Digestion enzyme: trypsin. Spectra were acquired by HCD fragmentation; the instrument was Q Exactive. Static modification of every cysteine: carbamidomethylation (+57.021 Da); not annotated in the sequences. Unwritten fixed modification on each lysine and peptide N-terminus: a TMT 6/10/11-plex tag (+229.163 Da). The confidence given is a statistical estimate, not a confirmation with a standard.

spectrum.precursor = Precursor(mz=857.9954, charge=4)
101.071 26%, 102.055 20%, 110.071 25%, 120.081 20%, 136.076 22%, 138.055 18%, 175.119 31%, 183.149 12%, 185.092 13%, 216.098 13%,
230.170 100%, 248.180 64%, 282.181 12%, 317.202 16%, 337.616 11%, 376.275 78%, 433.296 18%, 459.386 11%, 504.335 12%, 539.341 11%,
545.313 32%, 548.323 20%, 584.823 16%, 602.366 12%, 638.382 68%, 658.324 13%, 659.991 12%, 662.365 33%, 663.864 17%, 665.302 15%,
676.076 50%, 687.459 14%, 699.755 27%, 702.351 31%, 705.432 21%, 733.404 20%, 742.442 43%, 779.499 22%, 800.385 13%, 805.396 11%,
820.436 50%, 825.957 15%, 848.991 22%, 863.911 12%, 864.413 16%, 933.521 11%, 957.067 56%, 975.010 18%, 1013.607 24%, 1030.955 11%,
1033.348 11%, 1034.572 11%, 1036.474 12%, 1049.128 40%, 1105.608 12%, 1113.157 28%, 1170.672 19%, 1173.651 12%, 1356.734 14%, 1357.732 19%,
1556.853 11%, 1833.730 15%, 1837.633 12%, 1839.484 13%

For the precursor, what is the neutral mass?
3427.952 Da, calculated as (m/z − 1.00728) × 4.

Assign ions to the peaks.
y1 +K (376.28), y3 +GD (548.32), y4 +N (662.37), y5 +A (733.40), y6 +S (820.44), y7 +I (933.52), y8 +T (1034.57), y9 +A (1105.61), b8²⁺ (779.50), b11²⁺ +PEE (957.07), b11³⁺ (638.38), b12²⁺ +I (1013.61), b12³⁺ (676.08), b13²⁺ +A (1049.13), b13³⁺ (699.76), b14²⁺ +Q (1113.16), b14³⁺ (742.44), int QS (216.10), immonium Q (101.07), immonium E (102.06), cleaved tag (230.17)

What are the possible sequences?
#1 KQSKPVTTPEEIAQVATISANGDK [0.99]

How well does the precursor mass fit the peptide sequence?
Referenced to the computed m/z of 857.9997, the error is -5.0 ppm.